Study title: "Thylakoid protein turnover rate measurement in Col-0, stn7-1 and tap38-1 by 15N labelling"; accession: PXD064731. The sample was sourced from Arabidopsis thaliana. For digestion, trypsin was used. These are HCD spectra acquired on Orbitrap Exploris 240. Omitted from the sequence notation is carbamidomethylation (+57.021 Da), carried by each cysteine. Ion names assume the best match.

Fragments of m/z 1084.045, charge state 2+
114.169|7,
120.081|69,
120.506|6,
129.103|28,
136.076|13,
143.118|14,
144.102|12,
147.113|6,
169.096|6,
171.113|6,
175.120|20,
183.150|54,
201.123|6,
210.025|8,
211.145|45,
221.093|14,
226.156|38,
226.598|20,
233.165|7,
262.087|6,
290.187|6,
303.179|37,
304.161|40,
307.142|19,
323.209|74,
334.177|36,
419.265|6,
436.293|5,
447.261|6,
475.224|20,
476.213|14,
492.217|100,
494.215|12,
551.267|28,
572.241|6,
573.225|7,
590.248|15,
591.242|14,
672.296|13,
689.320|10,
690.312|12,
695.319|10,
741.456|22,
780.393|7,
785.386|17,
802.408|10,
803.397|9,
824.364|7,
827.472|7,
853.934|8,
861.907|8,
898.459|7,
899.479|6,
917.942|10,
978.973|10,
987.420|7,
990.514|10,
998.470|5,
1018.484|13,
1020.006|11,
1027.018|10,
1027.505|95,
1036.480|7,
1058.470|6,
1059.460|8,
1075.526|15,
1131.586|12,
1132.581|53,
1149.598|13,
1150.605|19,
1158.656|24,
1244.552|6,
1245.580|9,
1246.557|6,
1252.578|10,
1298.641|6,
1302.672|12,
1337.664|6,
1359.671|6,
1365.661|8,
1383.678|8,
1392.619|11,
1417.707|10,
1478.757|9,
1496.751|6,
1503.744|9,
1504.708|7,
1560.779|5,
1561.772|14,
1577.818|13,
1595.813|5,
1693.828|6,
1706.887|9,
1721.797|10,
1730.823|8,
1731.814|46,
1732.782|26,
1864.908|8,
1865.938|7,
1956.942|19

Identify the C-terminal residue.
Arginine, written R.

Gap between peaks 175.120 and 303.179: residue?
The spacing of 128.059 matches glutamine (Q), whose residue mass is 128.059.

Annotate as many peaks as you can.
y1 (175.12), y2 (303.18), y4 (475.22), y5 (572.24), y10 (1131.59), y14 (1503.74), y15 (1560.78), b2 (221.09), b3 (334.18), b4 (447.26), b10 (1036.48), b13 (1383.68), b14 (1496.75), b15 (1595.81), b18 (1864.91), b10-H2O (1018.48), b12-H2O (1252.58), b13-H2O (1365.66), b14-H2O (1478.76), b15-H2O (1577.82), a4 (419.27), precursor-NH3^2 (1075.53), Imm-Y (136.08)

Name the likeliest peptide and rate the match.
YGLLCGSDGLPHLIVN[Ammonia-loss]GDQR, probability 90%

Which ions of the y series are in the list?
y1, y2, y4, y5, y10, y14 and y15.

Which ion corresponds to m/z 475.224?
The peak at m/z 475.224 is assigned to y4, which represents the last 4 residues (GDQR), charge 1+.

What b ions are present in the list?
b2, b3, b4, b10, b13, b14, b15 and b18.